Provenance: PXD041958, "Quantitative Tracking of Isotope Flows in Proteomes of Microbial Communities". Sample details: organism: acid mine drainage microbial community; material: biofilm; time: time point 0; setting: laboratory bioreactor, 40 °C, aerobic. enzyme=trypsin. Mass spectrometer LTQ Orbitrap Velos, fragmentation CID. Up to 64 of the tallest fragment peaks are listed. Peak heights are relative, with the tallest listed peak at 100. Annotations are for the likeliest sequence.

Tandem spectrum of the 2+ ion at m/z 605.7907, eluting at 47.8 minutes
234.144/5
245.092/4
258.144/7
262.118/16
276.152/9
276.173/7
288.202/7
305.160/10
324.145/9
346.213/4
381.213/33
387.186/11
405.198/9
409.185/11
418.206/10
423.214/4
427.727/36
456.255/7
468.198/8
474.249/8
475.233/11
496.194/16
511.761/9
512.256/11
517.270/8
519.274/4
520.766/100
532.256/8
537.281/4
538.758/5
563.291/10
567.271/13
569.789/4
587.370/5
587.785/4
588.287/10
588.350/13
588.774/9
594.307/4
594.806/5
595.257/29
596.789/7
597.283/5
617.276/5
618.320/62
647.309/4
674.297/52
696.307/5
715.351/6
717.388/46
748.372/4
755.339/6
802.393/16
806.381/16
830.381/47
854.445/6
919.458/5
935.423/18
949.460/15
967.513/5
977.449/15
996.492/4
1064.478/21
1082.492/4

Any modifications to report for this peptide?
Yes, the peptide has deamidation on Q8 and deamidation on Q9.

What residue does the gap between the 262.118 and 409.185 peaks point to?
Delta = 147.067; match: phenylalanine (F) (residue mass 147.068).

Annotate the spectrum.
[(276.152, "y2 +Q[Deamidated]K"), (405.198, "y3 +Q[Deamidated]"), (617.276, "y5 +PD"), (674.297, "y6 +G"), (802.393, "y7 +K"), (949.460, "y8 +F"), (475.233, "y8 2+"), (532.256, "y9 2+ +N"), (262.118, "b2 +FN"), (409.185, "b3 +F"), (537.281, "b4 +K"), (594.307, "b5 +G"), (806.381, "b7 +PD"), (935.423, "b8 +Q[Deamidated]"), (258.144, "y2-H2O"), (387.186, "y3-H2O"), (245.092, "b2-NH3"), (519.274, "b4-H2O"), (596.789, "p-H2O 2+")]

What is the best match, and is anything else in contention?
FNFKGPDQ[Deamidated]Q[Deamidated]K, probability 99%

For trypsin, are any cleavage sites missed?
1 missed, following K4.